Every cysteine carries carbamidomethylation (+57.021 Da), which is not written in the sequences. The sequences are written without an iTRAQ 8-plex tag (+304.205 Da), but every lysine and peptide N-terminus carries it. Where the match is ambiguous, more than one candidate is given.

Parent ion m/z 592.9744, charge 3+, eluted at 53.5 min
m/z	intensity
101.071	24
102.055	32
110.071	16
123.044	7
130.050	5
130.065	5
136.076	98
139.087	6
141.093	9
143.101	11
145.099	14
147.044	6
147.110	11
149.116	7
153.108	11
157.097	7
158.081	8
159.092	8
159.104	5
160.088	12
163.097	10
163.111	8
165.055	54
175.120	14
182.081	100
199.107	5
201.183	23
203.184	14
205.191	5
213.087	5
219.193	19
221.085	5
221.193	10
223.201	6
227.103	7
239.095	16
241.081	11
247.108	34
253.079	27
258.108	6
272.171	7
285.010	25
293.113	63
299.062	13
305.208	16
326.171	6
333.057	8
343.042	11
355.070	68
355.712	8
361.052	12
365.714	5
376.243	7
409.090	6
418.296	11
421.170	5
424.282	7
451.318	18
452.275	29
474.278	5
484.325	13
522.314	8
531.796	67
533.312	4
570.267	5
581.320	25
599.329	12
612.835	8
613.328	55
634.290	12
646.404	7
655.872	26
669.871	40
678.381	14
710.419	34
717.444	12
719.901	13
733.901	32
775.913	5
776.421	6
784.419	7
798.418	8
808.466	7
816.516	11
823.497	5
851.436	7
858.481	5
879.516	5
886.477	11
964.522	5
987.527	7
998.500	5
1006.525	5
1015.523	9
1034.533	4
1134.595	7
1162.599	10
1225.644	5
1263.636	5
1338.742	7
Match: FEPIRDYLQEY
Conf.: 99%
Other possibilities: none in contention
Modified residues: only the fixed ones | Elemental formula: C76[13C]7H121N18[15N]O24 | Calculated mass: 1775.9037 Da | Mass error: -1.3 ppm | Explained intensity: 40% | Bond coverage: 9 of 10 | Precursor neutral mass: 1775.901 Da | Peptide ends: one end was not made by the enzyme | Order taken from the database: I4-R5
Peak labels: 101.071 -> Q immonium, 102.055 -> E immonium, 136.076 -> Y immonium, 182.081 -> y1+, 293.113 -> y2-H2O+, 421.170 -> y3-H2O+, 424.282 -> a1+, 452.275 -> b1+, 474.278 -> b5++, 531.796 -> b6++, 581.320 -> b2+, 613.328 -> b7++, 669.871 -> b8++, 678.381 -> b3+, 733.901 -> b9++, 798.418 -> b10++, 1225.644 -> b7+, 1338.742 -> b8+

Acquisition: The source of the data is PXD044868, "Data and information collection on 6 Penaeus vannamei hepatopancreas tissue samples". Species: Penaeus vannamei. Sample conditions: material: hepatopancreas; treatment: white spot syndrome virus infection; time: 12 h post infection. Proteins were cut into peptides with trypsin. The experiment used Q Exactive HF as its mass spectrometer.